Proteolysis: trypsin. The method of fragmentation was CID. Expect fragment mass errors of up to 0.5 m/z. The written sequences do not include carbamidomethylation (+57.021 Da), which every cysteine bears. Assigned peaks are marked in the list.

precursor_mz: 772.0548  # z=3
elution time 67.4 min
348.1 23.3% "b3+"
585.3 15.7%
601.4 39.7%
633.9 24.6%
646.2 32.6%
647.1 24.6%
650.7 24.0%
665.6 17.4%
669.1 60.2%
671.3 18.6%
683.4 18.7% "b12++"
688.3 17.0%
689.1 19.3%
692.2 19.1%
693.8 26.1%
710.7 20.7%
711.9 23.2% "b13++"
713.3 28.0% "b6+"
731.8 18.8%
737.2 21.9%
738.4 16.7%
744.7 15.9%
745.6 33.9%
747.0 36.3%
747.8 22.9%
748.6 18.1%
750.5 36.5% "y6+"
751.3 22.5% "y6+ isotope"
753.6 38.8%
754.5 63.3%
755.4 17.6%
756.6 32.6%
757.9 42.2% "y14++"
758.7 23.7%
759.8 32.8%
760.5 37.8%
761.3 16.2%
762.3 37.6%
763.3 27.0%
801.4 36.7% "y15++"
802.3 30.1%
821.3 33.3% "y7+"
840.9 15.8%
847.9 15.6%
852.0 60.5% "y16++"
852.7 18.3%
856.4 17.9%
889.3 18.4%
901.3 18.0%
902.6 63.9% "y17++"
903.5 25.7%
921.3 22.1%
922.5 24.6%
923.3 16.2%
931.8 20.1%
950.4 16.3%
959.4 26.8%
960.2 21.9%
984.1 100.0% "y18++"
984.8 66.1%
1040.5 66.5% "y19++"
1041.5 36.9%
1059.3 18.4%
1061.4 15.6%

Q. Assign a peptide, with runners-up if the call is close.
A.
1. AYLYTTSPHLFAGAAEDAFIR (prob. 0.99)